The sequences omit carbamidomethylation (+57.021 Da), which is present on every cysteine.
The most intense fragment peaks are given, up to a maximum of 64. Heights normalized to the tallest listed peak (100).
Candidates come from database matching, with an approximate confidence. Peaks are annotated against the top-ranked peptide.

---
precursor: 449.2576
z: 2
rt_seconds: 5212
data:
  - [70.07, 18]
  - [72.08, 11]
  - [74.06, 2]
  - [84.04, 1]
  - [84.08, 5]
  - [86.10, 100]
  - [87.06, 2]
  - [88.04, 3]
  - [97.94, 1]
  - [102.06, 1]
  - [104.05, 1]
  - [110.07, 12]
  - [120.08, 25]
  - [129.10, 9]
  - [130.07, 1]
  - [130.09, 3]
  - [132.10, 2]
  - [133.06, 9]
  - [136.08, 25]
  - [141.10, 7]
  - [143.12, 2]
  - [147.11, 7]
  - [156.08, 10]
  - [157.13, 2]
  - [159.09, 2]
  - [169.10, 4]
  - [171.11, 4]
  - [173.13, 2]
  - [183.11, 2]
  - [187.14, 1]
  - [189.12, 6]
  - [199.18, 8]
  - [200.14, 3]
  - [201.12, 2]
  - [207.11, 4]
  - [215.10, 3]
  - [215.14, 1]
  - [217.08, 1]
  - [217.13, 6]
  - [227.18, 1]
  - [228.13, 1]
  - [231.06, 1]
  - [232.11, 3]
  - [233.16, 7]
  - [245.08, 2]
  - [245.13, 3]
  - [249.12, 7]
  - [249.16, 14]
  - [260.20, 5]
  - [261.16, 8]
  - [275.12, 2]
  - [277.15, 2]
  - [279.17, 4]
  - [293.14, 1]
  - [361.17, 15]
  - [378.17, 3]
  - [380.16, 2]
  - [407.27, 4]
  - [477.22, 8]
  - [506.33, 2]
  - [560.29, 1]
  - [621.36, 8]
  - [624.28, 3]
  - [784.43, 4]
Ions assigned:
| m/z | ion |
|---|---|
| 86.10 | immonium L/I |
| 136.08 | immonium Y |
| 120.08 | immonium F |
| 249.16 | a2 |
| 72.08 | immonium V |
| 129.10 | y1-H2O |
| 621.36 | y5 |
| 261.16 | internal FL |
| 233.16 | internal FL-CO |
| 147.11 | y1 |
| 260.20 | y2 |
| 84.08 | immonium K-NH3 |
| 407.27 | y3 |
| 784.43 | y6 |
| 130.09 | y1-NH3 |
| 88.04 | immonium D |
| 215.10 | internal DV |
| 378.17 | internal YDV |
| 506.33 | y4 |
| 277.15 | b2 |
Interpretation: LYDVFLK
Chance of being right: 0.99
Alternative assignments: none
Modifications: none
Formula: C45H68N8O11
Monoisotopic mass: 896.5008 Da
Precursor mass error: -0.1 ppm
Matched intensity: 59%
Bond coverage: 6 of 6
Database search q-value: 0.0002
From protein: Succinate--CoA ligase [GDP-forming] subunit beta, mitochondrial (NEMVEDRAFT_v1g163681, A7RX31)
Organism: Nematostella vectensis
Neutral mass: 896.501 Da

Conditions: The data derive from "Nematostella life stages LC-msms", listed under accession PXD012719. Sample organism: Nematostella vectensis. Enzymatic digestion was performed using trypsin. Which instrument and fragmentation? Q Exactive and HCD.